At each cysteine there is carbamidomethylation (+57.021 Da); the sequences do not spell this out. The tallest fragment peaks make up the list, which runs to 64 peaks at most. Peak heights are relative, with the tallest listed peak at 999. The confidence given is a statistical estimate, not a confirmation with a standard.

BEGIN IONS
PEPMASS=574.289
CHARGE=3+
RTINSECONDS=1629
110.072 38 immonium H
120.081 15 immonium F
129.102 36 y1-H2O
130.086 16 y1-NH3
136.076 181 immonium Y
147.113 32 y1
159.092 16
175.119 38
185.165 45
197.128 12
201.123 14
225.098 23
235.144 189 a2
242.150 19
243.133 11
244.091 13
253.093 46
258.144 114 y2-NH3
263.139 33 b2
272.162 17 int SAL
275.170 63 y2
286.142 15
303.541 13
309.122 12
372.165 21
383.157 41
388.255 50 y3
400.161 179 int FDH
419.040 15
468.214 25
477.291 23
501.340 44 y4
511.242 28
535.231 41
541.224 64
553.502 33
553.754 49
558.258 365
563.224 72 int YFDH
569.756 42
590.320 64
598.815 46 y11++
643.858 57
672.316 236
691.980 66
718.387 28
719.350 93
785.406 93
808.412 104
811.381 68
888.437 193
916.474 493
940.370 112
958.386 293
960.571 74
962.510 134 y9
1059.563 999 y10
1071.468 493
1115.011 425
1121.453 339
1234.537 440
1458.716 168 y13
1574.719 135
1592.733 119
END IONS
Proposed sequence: VYFDHPDSTSALIQK (0.99)
Chemical formula: C78H117N19O25 | Calculated mass: 1719.8468 Da | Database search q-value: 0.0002 | Species: Chlamydomonas reinhardtii | Observed mass: 1719.845 Da

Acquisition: The sample was sourced from Chlamydomonas reinhardtii. Recorded for this sample: material: cells, membrane-enriched pellet; treatment: UV-B; time: 16 h; medium: High Salt Medium. The proteins had been digested by trypsin. Measured on Q Exactive HF.